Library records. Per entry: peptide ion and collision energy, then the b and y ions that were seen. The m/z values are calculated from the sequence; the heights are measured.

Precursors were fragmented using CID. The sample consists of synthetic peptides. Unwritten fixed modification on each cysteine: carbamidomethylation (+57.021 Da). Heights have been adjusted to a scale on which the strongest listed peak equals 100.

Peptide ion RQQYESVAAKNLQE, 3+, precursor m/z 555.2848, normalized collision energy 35
276.119 3 "y2+"
387.211 7 "y7++"
396.685 2 "b6++"
436.745 1 "y8++"
446.220 9 "b7++"
480.261 1 "y9++"
481.738 18 "b8++"
503.246 2 "y4+"
517.257 9 "b9++"
581.304 3 "b10++"
626.314 3 "y11++"
631.341 6 "y5+"
638.326 3 "b11++"
694.868 15 "b12++"
702.378 11 "y6+"
705.331 2 "b5+"
758.897 100 "b13++"
773.415 13 "y7+"
792.363 3 "b6+"
891.432 6 "b7+"
962.469 1 "b8+"
1033.506 3 "b9+"

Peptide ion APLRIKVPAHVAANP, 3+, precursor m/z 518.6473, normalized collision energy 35
389.769 2 "b7++"
471.256 1 "y5+"
662.914 7 "b13++"
693.422 1 "y13++"
719.936 100 "b14++"

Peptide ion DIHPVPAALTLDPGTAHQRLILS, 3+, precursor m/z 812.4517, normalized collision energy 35
330.179 3 "b6++"
366.177 20 "b3+"
433.764 2 "y7++"
508.282 4 "b10++"
519.806 1 "y9++"
562.298 8 "b5+"
596.844 93 "y11++"
601.403 4 "y5+"
622.338 1 "b12++"
654.357 5 "y12++"
659.351 1 "b6+"
699.375 2 "b14++"
710.899 3 "y13++"
729.462 5 "y6+"
730.388 20 "b7+"
749.899 3 "b15++"
761.423 5 "y14++"
785.417 7 "b16++"
801.425 8 "b8+"
853.947 5 "b17++"
866.521 7 "y7+"
889.002 1 "y17++"
914.509 6 "b9+"
917.976 5 "b18++"
937.558 28 "y8+"
987.063 5 "y19++"
996.026 3 "b19++"
1015.557 6 "b10+"
1035.589 100 "y20++"
1038.605 2 "y9+"
1052.568 2 "b20++"
1095.627 3 "y10+"
1104.118 1 "y21++"
1109.111 4 "b21++"
1128.641 4 "b11+"
1192.680 26 "y11+"
1243.668 42 "b12+"
1307.707 5 "y12+"